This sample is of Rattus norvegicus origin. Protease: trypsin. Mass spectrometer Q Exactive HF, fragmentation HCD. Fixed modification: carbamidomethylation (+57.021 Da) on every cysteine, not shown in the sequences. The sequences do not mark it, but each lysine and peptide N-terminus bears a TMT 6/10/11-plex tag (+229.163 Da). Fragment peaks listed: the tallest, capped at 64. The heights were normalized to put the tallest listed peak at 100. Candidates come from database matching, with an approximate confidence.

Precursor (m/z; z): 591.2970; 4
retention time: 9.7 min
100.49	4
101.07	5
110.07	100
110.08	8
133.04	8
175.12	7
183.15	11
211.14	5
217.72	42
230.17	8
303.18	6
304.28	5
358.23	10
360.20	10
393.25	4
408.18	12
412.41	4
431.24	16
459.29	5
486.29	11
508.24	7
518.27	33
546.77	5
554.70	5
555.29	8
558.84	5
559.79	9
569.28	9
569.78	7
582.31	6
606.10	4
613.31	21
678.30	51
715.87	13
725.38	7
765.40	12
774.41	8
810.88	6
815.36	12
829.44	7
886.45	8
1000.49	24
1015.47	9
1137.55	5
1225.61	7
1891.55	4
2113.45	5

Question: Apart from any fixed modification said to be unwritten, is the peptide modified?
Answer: None.

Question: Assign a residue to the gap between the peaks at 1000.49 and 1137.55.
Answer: The match is histidine (H): gap 137.06, residue mass 137.06.

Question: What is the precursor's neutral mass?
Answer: From (m/z − 1.00728) × 4 we get 2361.159 Da.

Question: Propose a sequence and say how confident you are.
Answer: QQQQSGNHPITVHCSAGAGR (confident)

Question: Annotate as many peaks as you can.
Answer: 110.07 -> imm(H), 678.30 -> y7, 518.27 -> y6, 1000.49 -> b7, 613.31 -> y12²⁺, 431.24 -> y5, 715.87 -> b11-H2O²⁺, 815.36 -> y8, 408.18 -> y8²⁺, 765.40 -> b12-H2O²⁺, 486.29 -> b2, 183.15 -> PI-CO internal, 360.20 -> y4, 358.23 -> b1, 569.28 -> b8²⁺, 1015.47 -> y10, 774.41 -> b12²⁺, 230.17 -> tag ion, 133.04 -> imm(C(cam)), 886.45 -> b6, 829.44 -> b5, 508.24 -> y10²⁺, 175.12 -> y1, 1225.61 -> y12, 725.38 -> b4-NH3, 303.18 -> y3, 810.88 -> y16²⁺, 1137.55 -> b8, 101.07 -> imm(Q), 211.14 -> PI internal

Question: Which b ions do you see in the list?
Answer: b1, b2, b5, b6, b7, b8 and b12.

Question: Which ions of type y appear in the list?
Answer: y1, y3, y4, y5, y6, y7, y8, y10, y12 and y16.

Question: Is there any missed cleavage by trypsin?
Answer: No.

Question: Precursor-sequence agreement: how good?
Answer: The error is +1.3 ppm, given a calculated m/z of 591.2963.